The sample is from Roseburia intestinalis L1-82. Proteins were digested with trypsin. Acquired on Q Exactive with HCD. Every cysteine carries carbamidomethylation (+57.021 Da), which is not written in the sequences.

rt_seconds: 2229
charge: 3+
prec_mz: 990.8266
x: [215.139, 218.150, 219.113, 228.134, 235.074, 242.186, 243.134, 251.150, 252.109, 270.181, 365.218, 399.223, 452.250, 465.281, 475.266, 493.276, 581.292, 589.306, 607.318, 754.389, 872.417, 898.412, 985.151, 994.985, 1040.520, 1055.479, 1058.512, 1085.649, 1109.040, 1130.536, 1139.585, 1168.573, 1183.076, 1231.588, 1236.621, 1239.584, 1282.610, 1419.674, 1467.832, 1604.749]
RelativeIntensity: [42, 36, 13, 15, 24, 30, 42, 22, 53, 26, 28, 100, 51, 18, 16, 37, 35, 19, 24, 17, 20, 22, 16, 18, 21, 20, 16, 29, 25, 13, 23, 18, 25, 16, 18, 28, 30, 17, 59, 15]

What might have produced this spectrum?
{"ELIHNFTGAGVVQGQHNLCNSIESFAK": "99%"}

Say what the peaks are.
internal HN 252.109; y4 452.250; a2 215.139; b2 243.134; b4 493.276; y2 218.150; y5 581.292; y11 1282.610; y3 365.218; y23++ 1239.584; y21++ 1109.040; b5 607.318; b11 1139.585; internal IH 251.150; b10 1040.520; y24+++ 872.417; y9 1055.479; b5-H2O 589.306; a4 465.281; y10 1168.573; y12 1419.674; b6 754.389; y20++ 1058.512; b4-H2O 475.266; p-NH3+++ 985.151; internal VQ 228.134; y14 1604.749; internal FA 219.113; b21-NH3++ 1130.536